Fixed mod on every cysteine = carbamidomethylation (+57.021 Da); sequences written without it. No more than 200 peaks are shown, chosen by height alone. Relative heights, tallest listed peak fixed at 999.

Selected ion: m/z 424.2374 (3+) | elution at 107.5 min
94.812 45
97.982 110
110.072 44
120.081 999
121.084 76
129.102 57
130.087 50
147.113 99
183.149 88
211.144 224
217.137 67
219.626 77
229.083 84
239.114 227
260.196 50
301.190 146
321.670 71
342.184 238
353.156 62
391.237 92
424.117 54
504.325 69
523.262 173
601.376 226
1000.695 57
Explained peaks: y1 +K at 147.113 | y2 +I at 260.196 | y3 +M at 391.237 | y4 +L at 504.325 | y5 +P at 601.376 | y5++ at 301.190 | b2 +TH at 239.114 | b3 +N at 353.156 | b5 +IG at 523.262 | y1-H2O at 129.102 | y1-NH3 at 130.087 | internal PL-CO at 183.149 | internal PL at 211.144 | internal PLM at 342.184 | imm(H) at 110.072 | imm(F) at 120.081 | imm(F) isotope at 121.084
Plausible peptides:
  THNIGFPLMIK (prob. 99%)
Formula: C59H95N15O14S
Monoisotopic mass: 1269.6904 Da
Cleavages seen: 8 of 10
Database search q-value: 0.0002
Source protein: Acetyl-CoA carboxylase (pod-2, H2L0M0)
Residues: 344-354
Species: Caenorhabditis elegans
Measured neutral mass: 1269.690 Da

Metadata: The biological material was derived from Caenorhabditis elegans. Young adult worms sonicated in PTS buffer; biotinylated proteins enriched on streptavidin agarose; reduced, alkylated, trypsin digested, detergent removed, C18 desalted. The sample: material: whole animals, neuronal proteins labelled by TurboID; genotype: pkc-1(nj3) loss of function; pan-neuronal TurboID; time: young adult; extract: streptavidin-enriched proteins, total peptides. Protease for the digest: trypsin. Spectra were recorded on Q Exactive HF using HCD fragmentation.